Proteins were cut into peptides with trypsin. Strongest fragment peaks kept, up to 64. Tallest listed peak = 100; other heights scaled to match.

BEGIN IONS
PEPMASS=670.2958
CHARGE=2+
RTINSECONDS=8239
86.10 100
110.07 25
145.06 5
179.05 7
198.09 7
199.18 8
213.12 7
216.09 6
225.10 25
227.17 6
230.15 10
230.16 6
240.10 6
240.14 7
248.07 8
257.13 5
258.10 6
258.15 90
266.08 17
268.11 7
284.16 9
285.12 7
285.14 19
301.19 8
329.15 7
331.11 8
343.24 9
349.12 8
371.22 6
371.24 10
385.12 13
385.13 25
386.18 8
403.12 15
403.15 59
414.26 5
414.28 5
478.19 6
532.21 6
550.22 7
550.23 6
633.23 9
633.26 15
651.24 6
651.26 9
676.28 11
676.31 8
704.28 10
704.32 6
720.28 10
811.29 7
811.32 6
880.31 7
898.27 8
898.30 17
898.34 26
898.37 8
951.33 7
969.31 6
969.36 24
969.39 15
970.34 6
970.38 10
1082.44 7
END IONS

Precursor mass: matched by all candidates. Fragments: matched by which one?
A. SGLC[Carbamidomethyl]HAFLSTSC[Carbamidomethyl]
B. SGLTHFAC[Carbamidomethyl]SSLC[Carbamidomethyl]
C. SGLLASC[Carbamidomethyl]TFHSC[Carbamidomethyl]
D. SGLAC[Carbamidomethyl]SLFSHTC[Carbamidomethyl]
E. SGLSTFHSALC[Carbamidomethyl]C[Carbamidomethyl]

Pick C, SGLLASC[Carbamidomethyl]TFHSC[Carbamidomethyl].

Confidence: secure
Peak identities:
y1: 179.05
y2: 266.08
y3: 403.15
y4: 550.22
y5: 651.26
y6: 811.29
y7: 898.30
y8: 969.36
y9: 1082.44
b2: 145.06
b3: 258.15
b4: 371.22
y2-H2O: 248.07
y3-H2O: 385.13
y4-H2O: 532.21
y5-H2O: 633.23
y7-H2O: 880.31
y8-H2O: 951.33
b3-H2O: 240.14
a3: 230.15
a4: 343.24
int(LL-CO): 199.18
int(HS): 225.10
int(LL): 227.17
int(FH): 285.14
int(SC[Carbamidomethyl]T-H2O): 331.11
int(SC[Carbamidomethyl]T): 349.12
int(TFH): 386.18
L/I immonium: 86.10
H immonium: 110.07